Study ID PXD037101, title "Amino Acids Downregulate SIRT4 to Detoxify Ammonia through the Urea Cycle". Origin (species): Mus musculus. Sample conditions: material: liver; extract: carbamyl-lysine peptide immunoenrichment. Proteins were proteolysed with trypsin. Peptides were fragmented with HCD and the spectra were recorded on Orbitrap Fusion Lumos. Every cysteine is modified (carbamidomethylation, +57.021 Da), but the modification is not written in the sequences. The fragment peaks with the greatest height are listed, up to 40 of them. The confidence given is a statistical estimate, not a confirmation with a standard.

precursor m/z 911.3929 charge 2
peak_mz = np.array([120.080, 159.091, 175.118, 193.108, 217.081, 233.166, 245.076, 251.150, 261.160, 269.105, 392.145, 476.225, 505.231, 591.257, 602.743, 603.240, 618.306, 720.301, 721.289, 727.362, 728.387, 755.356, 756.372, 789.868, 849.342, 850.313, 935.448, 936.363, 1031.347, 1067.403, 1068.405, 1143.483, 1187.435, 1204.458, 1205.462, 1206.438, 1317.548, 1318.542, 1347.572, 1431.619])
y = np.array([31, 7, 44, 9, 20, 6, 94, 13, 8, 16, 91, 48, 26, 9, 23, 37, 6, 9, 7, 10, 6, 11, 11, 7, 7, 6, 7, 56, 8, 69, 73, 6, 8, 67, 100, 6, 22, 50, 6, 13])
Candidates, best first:
1. DEFLLHMSEEDWDR, probability 0.99
Modifications: none | Elemental formula: C79H112N20O28S | Calculated mass: 1820.7676 Da | Intensity explained: 72% | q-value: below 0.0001 | Protein's organism: Mus musculus | Neutral mass: 1820.771 Da | Order not shown by the fragments: D1-E2, W12-D13
Ion assignments: 245.076: b2; 392.145: b3; 1068.405: y8 13C; 1067.403: y8; 1204.458: y9; 936.363: y7; 476.225: y3; 175.118: y1; 120.080: immonium F; 505.231: b4; 602.743: y9++; 1317.548: y10; 217.081: a2; 269.105: int. HM; 251.150: int. LH; 720.301: y5; 591.257: y4; 1187.435: y9-NH3; 261.160: int. FL; 849.342: y6; 159.091: immonium W; 233.166: int. FL-CO; 618.306: b5